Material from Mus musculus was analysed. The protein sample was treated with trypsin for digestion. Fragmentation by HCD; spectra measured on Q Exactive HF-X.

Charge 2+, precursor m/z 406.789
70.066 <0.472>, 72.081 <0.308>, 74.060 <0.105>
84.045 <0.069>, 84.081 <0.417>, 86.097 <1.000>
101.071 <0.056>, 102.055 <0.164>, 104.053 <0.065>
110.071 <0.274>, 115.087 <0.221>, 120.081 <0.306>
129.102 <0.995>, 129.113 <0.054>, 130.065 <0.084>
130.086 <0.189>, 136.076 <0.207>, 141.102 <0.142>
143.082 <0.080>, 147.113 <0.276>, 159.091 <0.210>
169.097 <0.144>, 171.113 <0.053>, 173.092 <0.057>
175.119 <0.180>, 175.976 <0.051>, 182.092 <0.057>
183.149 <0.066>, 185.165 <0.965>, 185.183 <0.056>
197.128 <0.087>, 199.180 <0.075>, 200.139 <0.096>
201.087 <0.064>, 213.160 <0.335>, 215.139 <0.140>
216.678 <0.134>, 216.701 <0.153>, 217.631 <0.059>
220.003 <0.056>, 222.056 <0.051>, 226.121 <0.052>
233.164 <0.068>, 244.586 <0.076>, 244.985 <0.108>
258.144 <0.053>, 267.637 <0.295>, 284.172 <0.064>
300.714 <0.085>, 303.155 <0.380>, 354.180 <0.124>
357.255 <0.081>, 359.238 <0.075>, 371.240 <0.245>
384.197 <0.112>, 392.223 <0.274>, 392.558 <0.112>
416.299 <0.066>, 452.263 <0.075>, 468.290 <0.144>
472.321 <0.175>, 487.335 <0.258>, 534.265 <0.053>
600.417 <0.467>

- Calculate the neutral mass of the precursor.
  Using (m/z − 1.00728) × 2, the mass is 811.563 Da.

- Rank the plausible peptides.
  VILAIRK
Probability: 0.85
Other possibilities: VIIALRK (0.05)

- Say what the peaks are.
  V immonium 72.081, K-17 immonium 84.081, L/I immonium 86.097, y1-18 129.102, R immonium 129.113, y1-17 130.086, y1 147.113, a2 185.165, b2 213.160, y5^2 300.714, y6^2 357.255, y3 416.299, y4 487.335, y5 600.417